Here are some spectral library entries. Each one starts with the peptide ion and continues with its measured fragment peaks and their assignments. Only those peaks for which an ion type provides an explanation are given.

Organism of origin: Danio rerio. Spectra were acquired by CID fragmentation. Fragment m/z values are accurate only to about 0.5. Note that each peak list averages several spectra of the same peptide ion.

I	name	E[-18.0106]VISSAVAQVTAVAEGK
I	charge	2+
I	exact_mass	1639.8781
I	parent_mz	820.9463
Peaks
• 333.2=47 <y3>
• 404.2=85 <y4>
• 405.2=7 <y4 M+1>
• 411.4=5 <b4>
• 503.4=48 <y5>
• 504.4=21 <y5 M+1>
• 551.4=34 <b6-H2O>
• 569.4=26 <b6>
• 574.4=54 <y6>
• 668.4=50 <b7>
• 675.4=62 <y7>
• 676.4=19 <y7 M+1>
• 716.0=15 <y15 2+>
• 739.4=57 <b8>
• 774.4=62 <y8>
• 775.6=18 <y8 M+1>
• 966.6=32 <b10>
• 973.6=46 <y10>
• 974.6=34 <y10 M+1>
• 1072.8=14 <y11>
• 1073.8=9 <y11 M+1>
• 1219.8=11 <b13-H2O>
• 1237.8=79 <b13>
• 1238.8=57 <b13 M+1>
• 1308.8=100 <b14>
• 1437.8=18 <b15>
Assignment confidence: 0.99

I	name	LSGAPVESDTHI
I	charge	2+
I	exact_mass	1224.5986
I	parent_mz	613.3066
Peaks
• 257.8=3 <b3>
• 300.8=10 <a4>
• 328.8=20 <b4>
• 370.0=9 <y3>
• 371.0=3 <y3 M+1>
• 449.0=15 <y8 2+>
• 485.0=4 <y4>
• 525.2=3 <b6>
• 547.6=12 <b11 2+ or y11-H2O 2+>
• 556.6=9 <y11 2+>
• 572.0=9 <y5>
• 604.0=29 <parent-H2O 2+>
• 654.0=4 <b7>
• 701.2=7 <y6>
• 800.2=5 <y7>
• 801.2=3 <y7 M+1>
• 838.2=3 <b9-H2O>
• 856.2=13 <b9>
• 857.2=7 <b9 M+1>
• 879.2=4 <y8-H2O>
• 897.2=100 <y8>
• 898.2=48 <y8 M+1>
• 1025.2=10 <y10>
• 1026.2=5 <y10 M+1>
• 1112.4=3 <y11>
Assignment confidence: 0.99

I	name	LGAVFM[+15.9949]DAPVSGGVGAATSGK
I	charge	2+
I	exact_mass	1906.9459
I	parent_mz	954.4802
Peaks
• 463.2=9 <y5>
• 573.4=9 <y7-H2O>
• 591.4=31 <y7>
• 592.4=13 <y7 M+1>
• 635.4=10 <b6>
• 690.4=10 <y8>
• 732.4=19 <b7-H2O>
• 733.4=10 <b7-H2O M+1>
• 747.4=16 <y9>
• 750.4=14 <b7>
• 784.4=15 <y17 2+>
• 803.4=18 <b8-H2O>
• 804.4=30 <y10>
• 805.4=13 <y10 M+1>
• 821.4=23 <b8>
• 822.4=10 <b8 M+1>
• 891.4=50 <y11>
• 892.4=24 <y11 M+1>
• 900.6=10 <b9-H2O>
• 973.6=4 <y12-NH3>
• 1017.6=16 <b10>
• 1018.6=12 <b10 M+1>
• 1069.6=11 <y13-H2O>
• 1087.6=100 <y13>
• 1088.6=65 <y13 M+1>
• 1104.4=10 <b11>
• 1158.8=28 <y14>
• 1273.8=21 <y15>
• 1317.6=9 <b14>
• 1420.6=14 <y16>
• 1445.8=10 <b16>
• 1498.6=6 <b17-H2O>
• 1516.8=12 <b17>
• 1567.8=13 <y17>
• 1568.8=11 <y17 M+1>
Assignment confidence: 0.99

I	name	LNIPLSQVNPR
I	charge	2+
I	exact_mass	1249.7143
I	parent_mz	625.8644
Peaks
• 228.0=33 <b2>
• 272.2=17 <y2>
• 341.2=12 <b3>
• 386.2=17 <y3>
• 446.8=7 <y8-H2O 2+>
• 455.8=36 <y8 2+>
• 485.4=14 <y4>
• 512.4=18 <y9 2+>
• 613.4=17 <y5>
• 700.4=11 <y6>
• 813.6=19 <y7>
• 865.6=13 <b8>
• 910.6=100 <y8>
• 979.6=14 <b9>
Assignment confidence: 0.99